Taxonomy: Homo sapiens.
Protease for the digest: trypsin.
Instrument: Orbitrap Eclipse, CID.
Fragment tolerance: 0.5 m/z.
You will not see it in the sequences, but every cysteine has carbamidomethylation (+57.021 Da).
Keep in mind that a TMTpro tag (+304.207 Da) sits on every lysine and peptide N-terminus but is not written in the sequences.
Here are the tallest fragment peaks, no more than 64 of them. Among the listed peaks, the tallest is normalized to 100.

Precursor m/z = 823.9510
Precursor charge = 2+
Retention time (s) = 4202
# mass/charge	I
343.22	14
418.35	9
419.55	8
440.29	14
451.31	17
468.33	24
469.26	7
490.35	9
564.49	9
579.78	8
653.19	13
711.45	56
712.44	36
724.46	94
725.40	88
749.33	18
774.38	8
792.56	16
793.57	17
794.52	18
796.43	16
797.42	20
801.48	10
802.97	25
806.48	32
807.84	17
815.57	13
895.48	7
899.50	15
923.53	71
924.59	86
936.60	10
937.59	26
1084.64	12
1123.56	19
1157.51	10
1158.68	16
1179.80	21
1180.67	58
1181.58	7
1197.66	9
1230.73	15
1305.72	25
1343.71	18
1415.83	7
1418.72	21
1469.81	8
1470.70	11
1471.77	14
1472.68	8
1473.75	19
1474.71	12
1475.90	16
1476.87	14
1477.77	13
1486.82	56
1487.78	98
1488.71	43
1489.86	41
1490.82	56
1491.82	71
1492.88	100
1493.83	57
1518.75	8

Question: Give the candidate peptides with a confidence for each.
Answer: YGGELVPHFPAR, almost certain, 99%

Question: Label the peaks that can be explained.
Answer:
- 724.46: y(6)
- 923.53: b(6)
- 711.45: b(4)
- 806.48: b(5)-H2O
- 468.33: b(1)
- 1179.80: y(11)
- 796.43: a(5)
- 343.22: y(3)
- 440.29: a(1)
- 936.60: y(8)
- 490.35: y(4)
- 564.49: b(3)-H2O
- 469.26: b(1)+i
- 895.48: a(6)

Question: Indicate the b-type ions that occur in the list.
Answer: b1, b4 and b6.